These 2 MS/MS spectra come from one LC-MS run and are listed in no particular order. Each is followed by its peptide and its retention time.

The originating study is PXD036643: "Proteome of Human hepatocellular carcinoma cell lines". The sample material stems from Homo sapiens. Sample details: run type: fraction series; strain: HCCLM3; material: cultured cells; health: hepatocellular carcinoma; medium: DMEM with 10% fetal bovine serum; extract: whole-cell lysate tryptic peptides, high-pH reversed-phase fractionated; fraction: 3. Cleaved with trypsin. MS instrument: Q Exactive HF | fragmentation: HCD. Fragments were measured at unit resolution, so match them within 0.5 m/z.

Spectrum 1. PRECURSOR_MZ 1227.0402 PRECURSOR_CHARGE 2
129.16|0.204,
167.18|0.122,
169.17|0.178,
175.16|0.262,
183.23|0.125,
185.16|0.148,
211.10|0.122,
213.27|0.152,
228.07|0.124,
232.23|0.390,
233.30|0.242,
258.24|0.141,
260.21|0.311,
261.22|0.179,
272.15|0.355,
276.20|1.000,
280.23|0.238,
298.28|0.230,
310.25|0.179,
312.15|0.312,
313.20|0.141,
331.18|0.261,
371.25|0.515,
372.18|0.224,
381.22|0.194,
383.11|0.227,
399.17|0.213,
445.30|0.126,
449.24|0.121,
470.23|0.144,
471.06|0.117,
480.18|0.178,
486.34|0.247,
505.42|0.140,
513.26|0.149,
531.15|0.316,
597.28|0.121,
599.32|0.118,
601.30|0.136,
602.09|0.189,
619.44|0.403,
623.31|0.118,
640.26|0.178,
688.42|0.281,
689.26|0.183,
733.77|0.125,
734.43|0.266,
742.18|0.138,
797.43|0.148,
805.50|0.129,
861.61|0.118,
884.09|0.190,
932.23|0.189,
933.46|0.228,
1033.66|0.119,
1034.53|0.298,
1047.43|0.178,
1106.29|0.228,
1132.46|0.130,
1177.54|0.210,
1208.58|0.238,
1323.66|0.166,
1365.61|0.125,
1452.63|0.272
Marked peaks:
m/z 175.16: y1
m/z 232.23: a2
m/z 258.24: y2-H2O
m/z 260.21: b2
m/z 276.20: y2
m/z 331.18: b3
m/z 619.44: y5
m/z 688.42: b6
m/z 734.43: y6
m/z 932.23: y17++
m/z 1034.53: y9
m/z 1365.61: y12
m/z 1452.63: y13
Leading candidate: C(+57.02)VAPYPSLLSSEDNADDEVDTR - confident, 99%
Recorded at 57.1 min

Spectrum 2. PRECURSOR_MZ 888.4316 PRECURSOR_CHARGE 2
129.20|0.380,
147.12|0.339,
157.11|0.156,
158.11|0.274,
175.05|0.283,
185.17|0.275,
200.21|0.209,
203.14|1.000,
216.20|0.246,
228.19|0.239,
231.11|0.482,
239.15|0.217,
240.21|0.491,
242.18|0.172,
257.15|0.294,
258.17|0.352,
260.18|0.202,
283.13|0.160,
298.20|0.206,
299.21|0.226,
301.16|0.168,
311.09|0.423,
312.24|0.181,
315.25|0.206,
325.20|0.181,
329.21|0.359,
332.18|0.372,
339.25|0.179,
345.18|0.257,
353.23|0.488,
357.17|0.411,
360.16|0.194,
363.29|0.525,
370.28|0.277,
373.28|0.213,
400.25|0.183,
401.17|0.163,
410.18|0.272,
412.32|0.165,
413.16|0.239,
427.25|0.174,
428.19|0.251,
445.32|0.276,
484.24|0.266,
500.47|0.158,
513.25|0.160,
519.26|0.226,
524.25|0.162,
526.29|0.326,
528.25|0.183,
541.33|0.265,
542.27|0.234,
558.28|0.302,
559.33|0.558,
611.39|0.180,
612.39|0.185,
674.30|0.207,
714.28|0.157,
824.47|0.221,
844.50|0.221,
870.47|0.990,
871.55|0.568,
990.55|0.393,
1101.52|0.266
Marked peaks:
m/z 129.20: y1-H2O
m/z 147.12: y1
m/z 200.21: y2-H2O
m/z 203.14: a2
m/z 231.11: b2
m/z 332.18: y3 or a3
m/z 360.16: b3
m/z 427.25: y4-H2O
m/z 445.32: y4
m/z 541.33: y5-H2O or b5-H2O
m/z 559.33: y5
m/z 674.30: y6
m/z 990.55: y10
m/z 1101.52: y11-NH3
Leading candidate: MVEQAVQTGSADNLNAK - confident, 99%
Recorded at 30.5 min